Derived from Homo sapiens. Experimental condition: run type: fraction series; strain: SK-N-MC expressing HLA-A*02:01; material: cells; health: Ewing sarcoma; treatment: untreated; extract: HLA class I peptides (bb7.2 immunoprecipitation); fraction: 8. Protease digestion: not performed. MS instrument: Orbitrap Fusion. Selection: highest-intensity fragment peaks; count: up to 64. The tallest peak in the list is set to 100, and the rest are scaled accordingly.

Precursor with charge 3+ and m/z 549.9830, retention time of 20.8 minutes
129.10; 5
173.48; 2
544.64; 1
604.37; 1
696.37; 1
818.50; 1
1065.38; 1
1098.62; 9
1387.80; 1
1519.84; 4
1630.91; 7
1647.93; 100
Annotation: [(1647.93, "precursor"), (129.10, "b2(2+)"), (1519.84, "y13"), (1387.80, "b12"), (604.37, "y5"), (818.50, "y7"), (696.37, "y12(2+)")]
Proposed peptides:
1. KKDKNTDTLSKKEL | 90%
Molecular formula: C70H126N20O25 | Theoretical neutral mass: 1646.9203 Da | Matched intensity: 85% | Bond coverage: 5 of 13 | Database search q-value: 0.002 | Taxon: Homo sapiens | Neutral mass: 1646.927 Da | Residues whose order the peaks leave open: D3-D7, T8-L9, S10-K12, E13-L14